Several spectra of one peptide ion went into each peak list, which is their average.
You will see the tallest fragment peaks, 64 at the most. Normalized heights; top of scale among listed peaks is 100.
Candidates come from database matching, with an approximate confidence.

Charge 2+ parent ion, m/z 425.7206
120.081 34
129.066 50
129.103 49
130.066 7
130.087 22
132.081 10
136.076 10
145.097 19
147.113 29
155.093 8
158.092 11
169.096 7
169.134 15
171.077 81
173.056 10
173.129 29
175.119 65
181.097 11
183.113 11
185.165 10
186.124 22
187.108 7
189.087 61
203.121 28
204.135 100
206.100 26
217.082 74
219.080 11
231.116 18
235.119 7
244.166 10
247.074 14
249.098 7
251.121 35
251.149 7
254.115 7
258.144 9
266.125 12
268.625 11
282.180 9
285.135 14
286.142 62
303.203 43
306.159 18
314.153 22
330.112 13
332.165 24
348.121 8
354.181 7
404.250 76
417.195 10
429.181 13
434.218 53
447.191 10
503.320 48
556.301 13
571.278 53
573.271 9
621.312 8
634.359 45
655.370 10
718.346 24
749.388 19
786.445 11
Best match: TDMVTVGK (prob. 0.99)
Monoisotopic mass: 849.4266 Da; Backbone bonds with an ion: 7 of 7; Protein: D-alanyl-D-alanine carboxypeptidase DacC (dacC, P08506); Protein positions: 88-95; Species: Escherichia coli; Stretches of unproven order: none
Peaks accounted for: y(1) (147.113) | y(2) (204.135) | y(3) (303.203) | y(4) (404.250) | y(5) (503.320) | y(6) (634.359) | y(7) (749.388) | b(2) (217.082) | b(3) (348.121) | b(4) (447.191) | y(1)-H2O (129.103) | y(1)-NH3 (130.087) | y(2)-H2O (186.124) | y(2)-NH3 (187.108) | b(3)-H2O (330.112) | b(4)-H2O (429.181) | a(2) (189.087) | TVG internal (258.144) | MVT-H2O internal (314.153) | MVT internal (332.165)

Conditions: The sample analysed here came from Escherichia coli. For these spectra the fragmentation method was HCD.